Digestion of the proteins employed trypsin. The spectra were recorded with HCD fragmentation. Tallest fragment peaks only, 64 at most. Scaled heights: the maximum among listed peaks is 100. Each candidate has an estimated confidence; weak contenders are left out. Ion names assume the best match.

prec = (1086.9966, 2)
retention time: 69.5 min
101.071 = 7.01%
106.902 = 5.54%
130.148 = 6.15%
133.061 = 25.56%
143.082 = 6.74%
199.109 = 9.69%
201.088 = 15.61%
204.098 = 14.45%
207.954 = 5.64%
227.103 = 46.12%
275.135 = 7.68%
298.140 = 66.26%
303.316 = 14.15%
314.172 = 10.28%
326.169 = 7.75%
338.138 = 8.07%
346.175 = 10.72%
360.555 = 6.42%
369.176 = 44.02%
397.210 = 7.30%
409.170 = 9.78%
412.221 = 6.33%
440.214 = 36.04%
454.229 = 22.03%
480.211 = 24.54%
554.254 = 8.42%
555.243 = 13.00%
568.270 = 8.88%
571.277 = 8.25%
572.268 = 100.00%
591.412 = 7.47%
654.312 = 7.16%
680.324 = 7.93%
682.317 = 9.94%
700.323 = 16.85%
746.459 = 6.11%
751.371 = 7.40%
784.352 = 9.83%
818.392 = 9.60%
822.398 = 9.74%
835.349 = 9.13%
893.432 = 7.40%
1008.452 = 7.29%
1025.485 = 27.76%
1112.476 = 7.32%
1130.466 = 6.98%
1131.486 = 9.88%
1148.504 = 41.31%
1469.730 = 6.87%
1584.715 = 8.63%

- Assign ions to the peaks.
  y1 (133.061); y2 (204.098); y3 (275.135); y4 (346.175); y6 (572.268); y7 (700.323); y10 (1025.485); y15 (1584.715); b2 (201.088); b3 (314.172); b8 (818.392); b11 (1148.504); y6-H2O (554.254); y6-NH3 (555.243); y7-H2O (682.317); y10-NH3 (1008.452); b6-H2O (571.277); b11-NH3 (1131.486); internal AA (143.082); internal EP-CO (199.109); internal EP (227.103); internal PEA (298.140); internal PEV (326.169); internal PEAA (369.176); internal PEAAA (440.214); internal PEVQ (454.229); internal PEVQPE (680.324); imm. Q (101.071)

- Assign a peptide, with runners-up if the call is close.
  AEISSTTQSNEPEVQPEAAAN
Chance of being right: 99%

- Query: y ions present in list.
  y1, y2, y3, y4, y6, y7, y10 and y15.

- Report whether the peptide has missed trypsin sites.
  The peptide contains none.

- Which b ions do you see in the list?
  b2, b3, b8 and b11.